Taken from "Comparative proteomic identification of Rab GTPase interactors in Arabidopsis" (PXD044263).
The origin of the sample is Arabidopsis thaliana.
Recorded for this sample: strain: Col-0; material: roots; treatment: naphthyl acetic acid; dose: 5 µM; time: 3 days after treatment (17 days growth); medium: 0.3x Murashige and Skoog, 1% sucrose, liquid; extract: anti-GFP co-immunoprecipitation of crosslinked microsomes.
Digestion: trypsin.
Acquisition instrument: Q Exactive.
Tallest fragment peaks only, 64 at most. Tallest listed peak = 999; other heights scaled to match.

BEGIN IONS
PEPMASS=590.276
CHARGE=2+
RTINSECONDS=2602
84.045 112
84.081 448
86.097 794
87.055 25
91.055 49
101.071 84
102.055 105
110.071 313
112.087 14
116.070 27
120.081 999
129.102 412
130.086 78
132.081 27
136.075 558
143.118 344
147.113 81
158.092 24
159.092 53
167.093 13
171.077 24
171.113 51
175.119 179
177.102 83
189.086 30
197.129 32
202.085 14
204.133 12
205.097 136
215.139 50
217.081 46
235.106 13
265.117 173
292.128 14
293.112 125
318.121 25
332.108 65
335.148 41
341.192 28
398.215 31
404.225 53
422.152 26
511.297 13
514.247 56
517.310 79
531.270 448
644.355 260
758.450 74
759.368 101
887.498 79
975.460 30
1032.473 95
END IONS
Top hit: FGSEDLPVC(+57.02)R, secure, 99%
Mods: carbamidomethylation on C9; Molecular formula: C50H78N14O17S; Theoretical neutral mass: 1178.5390 Da; Bond coverage: 8 of 9; Measured neutral mass: 1178.537 Da; Order not shown by the fragments: P7-V8
Ion assignments:
Imm-F	120.081
Imm-L/I	86.097
y4	531.270
y5	644.355
y1	175.119
b2	205.097
Imm-E-H2O	84.045
Imm-E	102.055
y6	759.368
y9	1032.473
a2	177.102
internal SED	332.108
y4-NH3	514.247
internal SE	217.081
y2	335.148
internal PV	197.129
y8	975.460
internal SE-CO	189.086
y2-NH3	318.121
y1-NH3	158.092
b3	292.128
Imm-R-NH3	112.087
Probable second peptide in the scan: YEELQITAGR, 2+, precursor 590.30. Ions: b2 293.112, y4 404.225, b3 422.152, y5 517.310, y7 758.450, y8 887.498